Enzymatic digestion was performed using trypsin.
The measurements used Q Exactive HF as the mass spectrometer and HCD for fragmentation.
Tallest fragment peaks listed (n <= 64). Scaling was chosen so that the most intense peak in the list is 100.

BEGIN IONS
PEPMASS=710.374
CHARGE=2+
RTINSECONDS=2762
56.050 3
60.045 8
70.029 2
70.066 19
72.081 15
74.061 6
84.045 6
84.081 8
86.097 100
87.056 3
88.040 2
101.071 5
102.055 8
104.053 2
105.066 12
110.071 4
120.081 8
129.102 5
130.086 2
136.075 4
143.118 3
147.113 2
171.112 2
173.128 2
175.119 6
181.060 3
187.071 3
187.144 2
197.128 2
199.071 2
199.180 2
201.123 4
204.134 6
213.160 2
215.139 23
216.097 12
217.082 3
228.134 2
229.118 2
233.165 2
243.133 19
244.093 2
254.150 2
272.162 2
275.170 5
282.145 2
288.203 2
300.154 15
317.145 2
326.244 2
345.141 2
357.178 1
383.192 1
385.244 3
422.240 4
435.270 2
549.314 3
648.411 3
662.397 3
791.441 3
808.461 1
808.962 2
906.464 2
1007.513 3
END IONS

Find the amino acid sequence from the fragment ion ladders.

The precursor, m/z 710.374 with charge state 2+, has neutral mass 1418.733 Da.

y-ion ladder, read starting at the C-terminus, from H2O plus a proton (19.018):
y1 175.119: +156.101 = R
y2 288.203: +113.084 = L/I
y3 435.270: +147.067 = F
y4 549.314: +114.044 = N
y5 662.397: +113.083 = L/I
y6 791.441: +129.044 = E
y7 906.464: +115.023 = D
y8 1007.513: +101.049 = T
How far from the last y ion to MH+? 412.23 = a gap, left open

The b series is read from the N-terminus and starts from a proton (1.007):
b2 243.133: +242.126 = possibly E + L/I, or K + N
b3 300.154: +57.021 = G

The complement of y 1007.513 lies 113.08 from b 300.154: L/I

Result: <242.126>GLTDELNFLR, incomplete where a mass is shown. Any L could be I.

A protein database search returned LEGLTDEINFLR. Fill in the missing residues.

The gap of 242.126 is LE, calculated 242.127.
Calculated mass 1418.741 Da; observed 1418.733 Da.

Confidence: very high, 99%
Ion assignments: imm. T = 74.061, imm. E-H2O = 84.045, imm. L/I = 86.097, imm. N = 87.056, imm. D = 88.040, imm. E = 102.055, imm. F = 120.081, internal GL-CO = 143.118, internal GL = 171.112, y1+ = 175.119, internal EG = 187.071, internal TD-H2O = 199.071, a2+ = 215.139, internal TD = 217.082, internal IN = 228.134, b2+ = 243.133, a3+ = 272.162, b3-H2O+ = 282.145, y2+ = 288.203, b3+ = 300.154, internal EIN = 357.178, y3+ = 435.270, y4+ = 549.314, y5+ = 662.397, y6+ = 791.441, y7+ = 906.464, y8+ = 1007.513